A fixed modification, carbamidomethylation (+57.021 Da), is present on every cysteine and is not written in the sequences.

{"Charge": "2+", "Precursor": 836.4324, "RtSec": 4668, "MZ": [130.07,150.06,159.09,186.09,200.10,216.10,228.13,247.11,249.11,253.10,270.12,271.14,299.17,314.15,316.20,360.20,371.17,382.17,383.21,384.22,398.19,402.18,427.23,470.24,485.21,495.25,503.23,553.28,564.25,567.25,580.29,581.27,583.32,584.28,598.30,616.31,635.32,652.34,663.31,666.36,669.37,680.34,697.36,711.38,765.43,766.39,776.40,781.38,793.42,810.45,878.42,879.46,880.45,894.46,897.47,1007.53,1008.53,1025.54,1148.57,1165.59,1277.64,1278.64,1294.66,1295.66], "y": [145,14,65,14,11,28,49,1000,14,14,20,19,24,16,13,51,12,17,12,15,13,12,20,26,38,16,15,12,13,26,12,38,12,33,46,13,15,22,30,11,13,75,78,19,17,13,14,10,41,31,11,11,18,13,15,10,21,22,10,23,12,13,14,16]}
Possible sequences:
  INAQGNVLSQWTLPM, probability 99%
Molecular formula: C74H118N20O22S
Explained intensity: 71%
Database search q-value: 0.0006
Neutral mass: 1670.850 Da
Specificity: one end was not made by the enzyme
Assignments: 150.06 [y1+], 159.09 [immonium W], 186.09 [internal-NA], 200.10 [internal-AQ], 216.10 [internal-SQ], 228.13 [b2+], 247.11 [y2+], 271.14 [internal-GNV], 299.17 [b3+], 314.15 [internal-NAQ], 360.20 [y3+], 371.17 [internal-NAQG], 384.22 [internal-GNVL], 402.18 [internal-SQW], 427.23 [b4+], 503.23 [internal-SQWT], 581.27 [b6-NH3+], 598.30 [b6+], 669.37 [a7+], 680.34 [b7-NH3+], 697.36 [b7+], 793.42 [b8-NH3+], 810.45 [b8+], 880.45 [b9-NH3+], 897.47 [b9+], 1007.53 [b10-H2O+], 1025.54 [b10+], 1294.66 [b12-H2O+], 1295.66 [b12-H2O+ M+1]

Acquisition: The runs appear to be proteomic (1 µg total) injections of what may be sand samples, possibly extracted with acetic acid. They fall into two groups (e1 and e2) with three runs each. Proteolytic enzyme: trypsin. Precursors were fragmented using HCD.